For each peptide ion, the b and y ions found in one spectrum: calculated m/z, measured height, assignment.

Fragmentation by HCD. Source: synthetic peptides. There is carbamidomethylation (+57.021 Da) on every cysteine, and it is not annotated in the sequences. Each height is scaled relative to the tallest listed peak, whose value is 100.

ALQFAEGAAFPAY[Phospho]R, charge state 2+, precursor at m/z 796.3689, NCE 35
175.119 43 y1
185.128 34 b2
313.187 52 b3
489.186 7 y3
586.238 100 y4
733.307 53 y5
804.344 54 y6
875.381 21 y7
932.403 77 y8
1061.445 11 y9
1132.482 50 y10
1279.551 27 y11

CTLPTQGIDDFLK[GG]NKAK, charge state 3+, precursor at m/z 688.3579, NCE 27
147.113 9 y1
218.150 3 y2
262.086 19 b2
375.170 9 b3
460.288 3 y4
481.793 5 y7^2
653.362 7 y10^2
681.872 5 y11^2
702.426 6 y5
745.902 5 y12^2
758.350 2 b7
796.426 10 y13^2
815.510 4 y6
844.952 100 y14^2
901.494 29 y15^2
952.018 3 y16^2
1077.605 4 y8
1192.632 7 y9

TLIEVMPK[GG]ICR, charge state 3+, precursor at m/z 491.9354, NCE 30
175.119 5 y1
215.139 46 b2
328.223 5 b3
335.150 11 y2
394.216 100 y5^2
448.234 18 y3
457.266 10 b4
459.736 21 y6^2
509.270 4 y7^2
556.334 5 b5
630.334 4 y9^2
687.375 1 b6
690.372 9 y4
787.424 94 y5
918.465 26 y6
1017.533 18 y7
1146.576 5 y8

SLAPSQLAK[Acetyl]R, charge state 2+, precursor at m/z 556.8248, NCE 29
175.119 2 y1
201.123 35 b2
272.160 12 b3
345.224 4 y2
372.722 2 y6^2
416.262 13 y3
421.248 100 y7^2
456.767 41 y8^2
529.346 14 y4
657.404 9 y5
744.436 18 y6
841.489 63 y7
912.526 15 y8

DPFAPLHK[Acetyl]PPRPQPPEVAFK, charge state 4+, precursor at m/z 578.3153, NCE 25
147.113 6 y1
213.087 19 b2
294.181 4 y2
360.155 13 b3
389.698 2 b7^2
394.221 2 y7^2
431.193 10 b4
454.922 5 y12^3
464.287 2 y4
474.751 9 b8^2
511.624 2 y13^3
557.311 16 y14^3
573.311 1 b15^3
595.005 2 y15^3
627.356 99 y16^3
633.354 2 y11^2
641.329 2 b6
651.035 69 y17^3
681.880 56 y12^2
700.058 100 y18^3
732.409 8 y19^3
762.410 5 b13^2
766.933 14 y13^2
835.462 8 y14^2
892.004 2 y15^2
940.531 3 y16^2
1009.036 2 b18^2

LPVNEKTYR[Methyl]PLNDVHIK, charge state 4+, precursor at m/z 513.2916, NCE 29
147.113 3 y1
211.144 1 b2
260.197 3 y2
496.324 4 y4
580.985 9 y14^3
597.656 3 b15^3
614.007 16 y15^3
634.859 3 y10^2
635.351 3 b16^3
646.358 100 y16^3
663.382 1 b11^2
685.383 8 y11^2
749.430 4 y12^2
777.917 2 b13^2
813.952 3 y13^2
827.452 2 b14^2
870.973 11 y14^2
895.981 2 b15^2
920.507 2 y15^2

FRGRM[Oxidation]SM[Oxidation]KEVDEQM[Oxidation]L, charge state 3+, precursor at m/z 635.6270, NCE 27
132.102 5 y1
279.137 60 y2
407.196 5 y3
449.705 2 b7^2
513.752 2 b8^2
536.238 1 y4
578.273 5 b9^2
627.808 8 b10^2
685.321 40 b11^2
749.842 33 b12^2
750.334 20 y6
813.872 100 b13^2
879.376 3 y7
887.389 15 b14^2

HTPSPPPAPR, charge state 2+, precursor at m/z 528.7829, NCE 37
175.119 2 y1
239.114 52 b2
269.161 3 y5^2
272.172 3 y2
317.687 12 y6^2
440.262 4 y4
537.314 7 y5
634.367 19 y6
721.399 9 y7
818.452 100 y8
919.500 5 y9

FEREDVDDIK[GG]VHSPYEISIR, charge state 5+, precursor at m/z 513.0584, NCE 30
175.119 16 y1
188.121 3 y3^2
244.663 6 y4^2
277.118 2 b2
288.203 11 y2
339.148 8 b5^2
375.235 100 y3
388.682 2 b6^2
433.219 1 b3
439.243 2 y7^2
446.196 9 b7^2
488.319 46 y4
503.709 13 b8^2
519.291 5 y12^3
533.258 2 b12^3
560.251 1 b9^2
562.269 4 b13^3
594.620 2 b14^3
600.822 1 y10^2
617.362 17 y5
648.974 3 b15^3
677.289 18 b5
691.989 2 b16^3
721.891 3 y11^2
776.357 7 b6
780.425 1 y6
799.384 3 b12^2
842.900 5 b13^2
891.384 9 b7
972.958 5 b15^2
1006.411 25 b8
1037.479 3 b16^2
1119.495 5 b9
1137.537 3 b18^2

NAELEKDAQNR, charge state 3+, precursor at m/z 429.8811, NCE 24
175.119 2 y1
186.087 21 b2
289.162 10 y2
315.130 8 b3
366.193 22 y6^2
417.220 13 y3
430.715 29 y7^2
487.257 84 y8^2
488.258 22 y4
551.778 100 y9^2
587.297 52 y10^2
603.284 24 y5
731.379 10 y6
860.422 5 y7

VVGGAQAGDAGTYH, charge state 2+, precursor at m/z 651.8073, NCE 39
156.077 100 y1
199.144 30 b2
256.166 5 b3
313.187 4 b4
319.140 46 y2
384.224 2 b5
420.188 11 y3
477.209 23 y4
548.246 33 y5
663.273 7 y6
720.295 23 y7
791.332 20 y8
919.390 2 y9
990.428 3 y10
1047.449 2 y11
1104.470 10 y12